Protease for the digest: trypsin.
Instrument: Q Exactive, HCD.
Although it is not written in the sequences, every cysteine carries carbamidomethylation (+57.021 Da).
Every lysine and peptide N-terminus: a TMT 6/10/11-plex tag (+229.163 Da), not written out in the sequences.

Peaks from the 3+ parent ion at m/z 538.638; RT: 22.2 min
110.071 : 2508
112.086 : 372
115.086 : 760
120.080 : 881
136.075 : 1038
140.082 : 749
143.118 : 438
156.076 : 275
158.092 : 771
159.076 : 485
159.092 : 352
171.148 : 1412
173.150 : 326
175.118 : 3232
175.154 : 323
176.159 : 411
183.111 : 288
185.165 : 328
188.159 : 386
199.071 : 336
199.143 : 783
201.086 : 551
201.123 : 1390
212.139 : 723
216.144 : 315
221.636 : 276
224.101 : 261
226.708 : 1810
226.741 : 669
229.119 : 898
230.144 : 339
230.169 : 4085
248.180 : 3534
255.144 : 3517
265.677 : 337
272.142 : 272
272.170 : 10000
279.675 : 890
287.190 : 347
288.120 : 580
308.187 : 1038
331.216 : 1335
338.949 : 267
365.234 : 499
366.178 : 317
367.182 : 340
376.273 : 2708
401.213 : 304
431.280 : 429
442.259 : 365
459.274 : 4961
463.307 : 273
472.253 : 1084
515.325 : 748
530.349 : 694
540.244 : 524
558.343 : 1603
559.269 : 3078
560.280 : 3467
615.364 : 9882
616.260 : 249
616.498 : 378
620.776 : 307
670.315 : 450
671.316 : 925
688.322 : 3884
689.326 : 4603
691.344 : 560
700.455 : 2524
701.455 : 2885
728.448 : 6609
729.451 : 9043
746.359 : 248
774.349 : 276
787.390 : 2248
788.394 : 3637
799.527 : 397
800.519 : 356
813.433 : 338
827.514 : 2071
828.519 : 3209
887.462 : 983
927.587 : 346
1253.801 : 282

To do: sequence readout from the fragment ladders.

Charge 3+ and m/z 538.638 put the neutral mass of the precursor at 1612.892 Da.

The y-ion series, read from the C-terminus, with a start of 19.018 (water plus a proton):
y1 175.118: +156.100 = R
y2 272.170: +97.052 = P
y3 401.213: +129.043 = E
y4 472.253: +71.040 = A
y6 688.322: +216.069 = possibly D + T, or E + S (order not shown)
y7 787.390: +99.068 = V
Between the last y ion and the whole peptide (MH+): 826.51 = a gap of unknown composition

Reading the b ions from the N-terminus, with a proton (1.007) as the start:
b1 331.216: +330.209 = T with the terminal +229.16
b2 459.274: +128.058 = Q
b3 558.343: +99.069 = V
b4 615.364: +57.021 = G
b5 728.448: +113.084 = L/I
b6 827.514: +99.066 = V

From these steps alone: TQVGLVV<gap 216.069>AEPR. I and L are not distinguished.

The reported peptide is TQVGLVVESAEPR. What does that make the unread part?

216.069 = ES (calculated 216.075)
Calculated mass 1612.899 Da; observed 1612.892 Da.

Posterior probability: 0.99
Matched peaks: 112.086 imm. R-17, 158.092 y1-17, 159.076 int(SA), 171.148 int(VV-28), 175.118 y1, 199.143 int(VV), 201.086 int(AE), 201.123 int(VE-28), 229.119 int(VE), 230.169 tag ion, 255.144 y2-17, 272.170 y2, 288.120 int(ESA), 331.216 b1, 401.213 y3, 431.280 a2, 459.274 b2, 472.253 y4, 530.349 a3, 558.343 b3, 615.364 b4, 670.315 y6-18, 688.322 y6, 700.455 a5, 728.448 b5, 787.390 y7, 799.527 a6, 800.519 a6 13C, 827.514 b6